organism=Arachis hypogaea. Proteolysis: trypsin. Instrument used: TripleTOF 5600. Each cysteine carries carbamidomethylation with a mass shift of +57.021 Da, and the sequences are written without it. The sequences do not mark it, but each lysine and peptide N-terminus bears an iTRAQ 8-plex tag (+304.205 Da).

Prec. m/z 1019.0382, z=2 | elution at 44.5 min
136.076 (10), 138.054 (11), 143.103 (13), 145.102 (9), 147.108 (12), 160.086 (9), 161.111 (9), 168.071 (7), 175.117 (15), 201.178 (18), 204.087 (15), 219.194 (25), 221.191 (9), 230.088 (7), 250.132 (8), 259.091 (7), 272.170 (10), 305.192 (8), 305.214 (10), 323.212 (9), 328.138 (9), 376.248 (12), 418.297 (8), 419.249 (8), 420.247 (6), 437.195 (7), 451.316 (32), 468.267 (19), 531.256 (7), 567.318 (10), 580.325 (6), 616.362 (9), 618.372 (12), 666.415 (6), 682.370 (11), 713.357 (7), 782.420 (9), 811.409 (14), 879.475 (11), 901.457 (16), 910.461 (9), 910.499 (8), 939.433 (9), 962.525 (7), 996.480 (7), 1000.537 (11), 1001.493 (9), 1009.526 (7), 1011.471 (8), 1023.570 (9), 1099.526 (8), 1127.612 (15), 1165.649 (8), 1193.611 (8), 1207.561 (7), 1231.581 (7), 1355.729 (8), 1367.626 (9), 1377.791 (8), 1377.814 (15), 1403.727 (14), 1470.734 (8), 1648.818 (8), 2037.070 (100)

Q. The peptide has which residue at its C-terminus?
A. R (arginine).

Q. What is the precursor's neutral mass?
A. That works out to 2036.062 Da: (m/z − 1.00728) × 2.

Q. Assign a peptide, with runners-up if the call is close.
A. {"YVDEVIIGAPWEVSR": "99%"}

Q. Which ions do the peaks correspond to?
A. 136.08 imm(Y), 175.12 y1, 305.21 intact tag, 468.27 b1, 682.37 b3, 811.41 b4, 901.46 y8, 910.50 b5, 1023.57 b6, 1127.61 y10, 1355.73 y12, 1470.73 y13

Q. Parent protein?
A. Ethanolamine-phosphate cytidylyltransferase (PECT, A0A0R4VP56), residues 320 to 334.

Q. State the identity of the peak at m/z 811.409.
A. Peak m/z 811.409 -> b4: the first 4 residues (YVDE), charge 1+.